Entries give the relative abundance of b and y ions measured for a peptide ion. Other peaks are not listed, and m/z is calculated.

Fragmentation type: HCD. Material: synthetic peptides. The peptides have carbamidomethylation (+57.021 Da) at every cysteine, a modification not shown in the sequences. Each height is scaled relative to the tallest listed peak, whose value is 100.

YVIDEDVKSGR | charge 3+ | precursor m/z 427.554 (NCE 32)
905.432[100%] (y8)
453.220[97%] (y8++)
509.762[81%] (y9++)
447.267[70%] (y4)
661.363[50%] (y6)
546.336[48%] (y5)
319.172[47%] (y3)
790.405[45%] (y7)
395.706[35%] (y7++)
263.139[23%] (b2)
273.672[17%] (y5++)
559.296[15%] (y10++)
331.185[14%] (y6++)
175.119[8%] (y1)
232.140[8%] (y2)
525.261[5%] (b9++)
1018.516[5%] (y9)
224.137[4%] (y4++)

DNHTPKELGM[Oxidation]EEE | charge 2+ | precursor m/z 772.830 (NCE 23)
699.304[100%] (b12++)
468.184[73%] (b4)
1077.477[67%] (y9)
658.295[53%] (y11++)
367.136[34%] (b3)
715.317[34%] (y12++)
634.782[31%] (b11++)
1178.525[19%] (y10)
935.458[18%] (b8)
723.287[13%] (y6)
610.202[11%] (y5)
822.374[9%] (b7)
570.261[8%] (b10++)
1139.515[8%] (b10)
406.146[7%] (y3)
148.060[5%] (y1)
992.480[5%] (b9)
1268.558[5%] (b11)
277.103[4%] (y2)
553.181[4%] (y4)
693.331[4%] (b6)
230.077[3%] (b2)
852.329[3%] (y7)
980.424[3%] (y8)

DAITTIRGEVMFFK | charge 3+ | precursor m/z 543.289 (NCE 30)
664.855[100%] (y11++)
721.397[48%] (y12++)
614.331[22%] (y10++)
187.071[13%] (b2)
147.113[6%] (y1)
294.181[5%] (y2)
563.807[5%] (y9++)
300.155[4%] (b3)
615.335[3%] (b6)
441.250[2%] (y3)
572.290[2%] (y4)
401.203[1%] (b4)
507.265[1%] (y8++)
756.916[1%] (y13++)